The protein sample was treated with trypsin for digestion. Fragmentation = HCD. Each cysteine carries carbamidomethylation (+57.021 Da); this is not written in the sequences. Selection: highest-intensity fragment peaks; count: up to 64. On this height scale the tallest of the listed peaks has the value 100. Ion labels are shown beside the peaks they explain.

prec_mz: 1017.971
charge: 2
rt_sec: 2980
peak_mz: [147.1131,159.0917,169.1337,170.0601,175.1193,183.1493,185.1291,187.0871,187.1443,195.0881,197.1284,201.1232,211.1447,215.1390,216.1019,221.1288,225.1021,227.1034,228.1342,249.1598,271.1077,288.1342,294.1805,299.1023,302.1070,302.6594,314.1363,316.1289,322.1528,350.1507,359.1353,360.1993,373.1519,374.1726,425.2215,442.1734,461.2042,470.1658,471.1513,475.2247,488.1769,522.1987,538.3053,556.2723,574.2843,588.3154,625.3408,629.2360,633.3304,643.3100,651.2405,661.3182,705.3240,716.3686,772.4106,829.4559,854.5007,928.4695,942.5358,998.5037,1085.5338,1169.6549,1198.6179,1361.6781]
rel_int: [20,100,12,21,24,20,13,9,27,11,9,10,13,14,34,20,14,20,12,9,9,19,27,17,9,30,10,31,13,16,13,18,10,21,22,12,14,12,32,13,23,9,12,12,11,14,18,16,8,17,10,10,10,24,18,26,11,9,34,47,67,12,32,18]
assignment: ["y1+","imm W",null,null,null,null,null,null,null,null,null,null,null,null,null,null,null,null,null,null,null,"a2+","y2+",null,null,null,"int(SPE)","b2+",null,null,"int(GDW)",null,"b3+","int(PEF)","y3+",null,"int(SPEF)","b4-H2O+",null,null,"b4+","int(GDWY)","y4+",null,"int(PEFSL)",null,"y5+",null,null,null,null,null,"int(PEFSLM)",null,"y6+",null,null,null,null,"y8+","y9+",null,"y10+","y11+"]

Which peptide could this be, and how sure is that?
WEGDWYISPEFSLMFK
Assignment confidence: very high
Runners-up: n/a